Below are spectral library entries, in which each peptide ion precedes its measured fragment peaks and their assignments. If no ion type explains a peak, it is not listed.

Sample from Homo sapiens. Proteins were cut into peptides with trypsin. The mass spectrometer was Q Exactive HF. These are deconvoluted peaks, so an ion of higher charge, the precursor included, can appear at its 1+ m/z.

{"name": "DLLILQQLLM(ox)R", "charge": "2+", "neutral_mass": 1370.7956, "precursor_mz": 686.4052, "msms": [[158.09,7,"y1-NH3+"],[175.12,34,"y1+"],[199.18,26,"int(LL-CO)"],[201.12,69,"a2+"],[227.18,22,"int(LL)"],[229.12,100,"b2+"],[322.15,9,"y2+"],[342.20,82,"b3+"],[371.24,7,"y3-CH4SO+"],[455.29,13,"b4+"],[612.38,19,"y5-CH4SO+"],[676.38,10,"y5+"],[740.44,34,"y6-CH4SO+"],[804.44,26,"y6+"],[917.53,40,"y7+"],[1030.60,10,"y8+"]]}
Reliability: 99%

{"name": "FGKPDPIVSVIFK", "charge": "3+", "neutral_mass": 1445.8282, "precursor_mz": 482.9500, "msms": [[147.11,37,"y1+"],[159.11,21,"int(VS-CO)"],[186.12,15,"int(GK)"],[187.11,27,"int(VS)"],[213.09,14,"int(PD)"],[233.17,14,"int(IF-CO)"],[261.16,12,"int(IF)"],[268.17,50,"int(VSV-H2O)"],[273.14,16,"b5++"],[286.18,24,"int(VSV)"],[294.18,100,"y2+"],[300.19,35,"int(IVS)"],[321.67,32,"b6++"],[398.21,13,"int(GKPD)"],[407.26,34,"y3+"],[423.22,15,"int(PDPI)"],[430.24,19,"b4+"],[527.26,47,"b5-H2O+"],[545.27,52,"b5+"],[593.37,64,"y5+"],[642.33,65,"b6+"],[692.43,79,"y6+"],[755.41,31,"b7+"]]}
Reliability: 99%

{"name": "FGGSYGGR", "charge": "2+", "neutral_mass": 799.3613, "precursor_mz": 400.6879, "msms": [[158.09,9,"y1-NH3+"],[175.12,41,"y1+"],[177.10,16,"a2+"],[205.10,17,"b2+"],[262.12,6,"b3+"],[272.13,6,"y3-NH3+"],[289.16,10,"y3+"],[435.20,3,"y4-NH3+"],[452.23,14,"y4+"],[539.26,6,"y5+"],[578.27,4,"y6-H2O+"],[596.28,46,"y6+"],[653.30,100,"y7+"]]}
Reliability: 99%

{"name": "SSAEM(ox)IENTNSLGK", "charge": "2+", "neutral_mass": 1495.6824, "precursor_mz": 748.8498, "msms": [[147.08,23,"a2+"],[147.11,44,"y1+"],[157.06,39,"b2-H2O+"],[187.11,20,"y2-NH3+"],[201.09,24,"int(AE)"],[201.12,19,"int(SL)"],[204.13,62,"y2+"],[228.10,57,"b3-H2O+"],[259.07,31,"int(EM(ox)-H2O)"],[277.08,37,"int(EM(ox))"],[317.22,26,"y3+"],[348.12,25,"int(AEM(ox))"],[375.15,20,"b4+"],[390.17,22,"int(EM(ox)I)"],[404.25,27,"y4+"],[619.34,50,"y6+"],[733.38,38,"y7+"],[845.40,33,"y8-NH3+"],[862.42,100,"y8+"],[975.50,63,"y9+"],[1058.54,38,"y10-CH4SO+"],[1122.54,40,"y10+"]]}
Reliability: 99%

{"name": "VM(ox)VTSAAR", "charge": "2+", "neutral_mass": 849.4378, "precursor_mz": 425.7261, "msms": [[158.09,9,"y1-NH3+"],[175.12,44,"y1+"],[183.11,20,"b2-CH4SO+"],[201.12,4,"int(VT)"],[219.12,12,"a2+"],[229.13,8,"y2-NH3+"],[230.11,27,"int(SAA)"],[246.16,4,"y2+"],[247.11,28,"b2+"],[317.19,4,"y3+"],[344.19,10,"y7-CH4SO++"],[359.19,4,"int(VTSA)"],[376.19,3,"y7++"],[387.20,3,"y4-NH3+"],[404.22,15,"y4+"],[505.27,58,"y5+"],[586.33,7,"y6-H2O+"],[587.31,4,"y6-NH3+"],[604.34,100,"y6+"],[687.38,26,"y7-CH4SO+"],[751.37,8,"y7+"]]}
Reliability: 99%

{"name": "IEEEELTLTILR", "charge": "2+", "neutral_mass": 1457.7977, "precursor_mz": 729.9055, "msms": [[175.12,33,"y1+"],[215.14,71,"a2+"],[243.13,61,"b2+"],[259.09,34,"int(EE)"],[288.20,18,"y2+"],[502.33,23,"y4+"],[615.42,24,"y5+"],[716.46,56,"y6+"],[725.34,18,"b6-H2O+"],[829.55,33,"y7+"],[958.59,29,"y8+"],[1087.63,27,"y9+"],[1216.66,100,"y10+"]]}
Reliability: 99%